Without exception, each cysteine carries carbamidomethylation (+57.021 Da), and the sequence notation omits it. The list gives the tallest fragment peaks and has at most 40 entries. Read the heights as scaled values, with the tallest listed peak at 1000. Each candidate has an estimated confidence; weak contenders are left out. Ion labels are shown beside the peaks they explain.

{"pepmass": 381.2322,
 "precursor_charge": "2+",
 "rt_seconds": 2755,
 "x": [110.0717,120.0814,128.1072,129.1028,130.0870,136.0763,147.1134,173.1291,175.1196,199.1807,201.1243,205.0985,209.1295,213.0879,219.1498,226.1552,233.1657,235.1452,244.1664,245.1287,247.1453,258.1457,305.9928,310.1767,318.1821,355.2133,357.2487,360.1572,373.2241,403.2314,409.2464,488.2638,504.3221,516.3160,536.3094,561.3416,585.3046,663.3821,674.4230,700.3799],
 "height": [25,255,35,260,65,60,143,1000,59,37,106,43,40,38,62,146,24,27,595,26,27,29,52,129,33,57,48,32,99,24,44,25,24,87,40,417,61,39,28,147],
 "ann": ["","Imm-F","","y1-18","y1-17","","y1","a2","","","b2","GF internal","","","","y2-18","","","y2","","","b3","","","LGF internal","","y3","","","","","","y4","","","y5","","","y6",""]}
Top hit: SLGFLPK (confidence 99%)
Modified residues: none
Formula: C37H60N8O9
Calculated mass: 760.4483 Da
Precursor mass error: +2.0 ppm
Intensity explained: 71%
Source protein: General transcription factor 3C polypeptide 1 (GTF3C1, Q12789)
Protein's organism: Homo sapiens
Observed mass: 760.450 Da
Residues whose order the peaks leave open: none

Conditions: The sample was taken from Homo sapiens. Protein cleavage by trypsin. Spectra were acquired by HCD fragmentation.